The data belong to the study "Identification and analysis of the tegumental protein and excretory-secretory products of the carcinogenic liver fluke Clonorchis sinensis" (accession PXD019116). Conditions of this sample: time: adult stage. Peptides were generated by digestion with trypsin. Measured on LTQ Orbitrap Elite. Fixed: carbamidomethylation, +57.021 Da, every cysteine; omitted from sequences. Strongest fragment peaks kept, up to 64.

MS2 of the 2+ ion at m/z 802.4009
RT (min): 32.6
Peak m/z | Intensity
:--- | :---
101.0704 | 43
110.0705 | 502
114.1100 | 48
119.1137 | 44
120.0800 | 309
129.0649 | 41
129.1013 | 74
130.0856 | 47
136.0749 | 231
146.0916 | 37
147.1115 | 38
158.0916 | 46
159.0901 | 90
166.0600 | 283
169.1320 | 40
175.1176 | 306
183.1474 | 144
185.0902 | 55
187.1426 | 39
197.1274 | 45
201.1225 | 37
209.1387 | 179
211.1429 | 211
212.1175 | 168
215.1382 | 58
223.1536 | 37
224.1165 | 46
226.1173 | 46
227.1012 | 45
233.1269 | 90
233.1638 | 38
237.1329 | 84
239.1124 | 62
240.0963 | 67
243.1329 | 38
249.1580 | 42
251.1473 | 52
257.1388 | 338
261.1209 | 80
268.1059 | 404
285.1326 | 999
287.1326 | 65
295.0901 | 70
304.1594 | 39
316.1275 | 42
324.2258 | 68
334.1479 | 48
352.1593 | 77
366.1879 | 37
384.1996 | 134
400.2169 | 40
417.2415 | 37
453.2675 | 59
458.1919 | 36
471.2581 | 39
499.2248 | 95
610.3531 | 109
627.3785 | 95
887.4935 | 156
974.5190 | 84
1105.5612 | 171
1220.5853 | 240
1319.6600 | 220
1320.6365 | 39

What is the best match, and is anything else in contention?
FHVDMSPYPLIER
Posterior probability: 0.99

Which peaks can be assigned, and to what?
y1 +R at 175.12; y2 +E at 304.16; y3 +I at 417.24; y5 +PL at 627.38; y7 +PY at 887.49; y8 +S at 974.52; y9 +M at 1105.56; y10 +D at 1220.59; y11 +V at 1319.66; b2 +FH at 285.13; b3 +V at 384.20; b4 +D at 499.22; y1-NH3 at 158.09; y2-NH3 at 287.13; y3-NH3 at 400.22; y5-NH3 at 610.35; b3-H2O at 366.19; a2 at 257.14; PL-CO internal at 183.15; SP internal at 185.09; HV-CO internal at 209.14; PL internal at 211.14; IE-CO internal at 215.14; PY-CO internal at 233.13; HV internal at 237.13; IE internal at 243.13; PY internal at 261.12; MSP internal at 316.13; PLI internal at 324.23; HVD internal at 352.16; PLIE internal at 453.27; PYPL internal at 471.26; imm(H) at 110.07; imm(F) at 120.08; imm(Y) at 136.07

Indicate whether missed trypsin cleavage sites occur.
Count: 0.

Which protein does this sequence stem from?
maleylacetoacetate isomerase (CSKR_111419, A0A8T1LXU6, Clonorchis sinensis), residues 177 to 189; it is shared, with other genes numbering 1.

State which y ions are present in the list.
y1, y2, y3, y5, y7, y8, y9, y10 and y11.

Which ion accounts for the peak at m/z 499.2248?
Identity of m/z 499.2248: b4 - the first 4 residues (FHVD), charge 1+.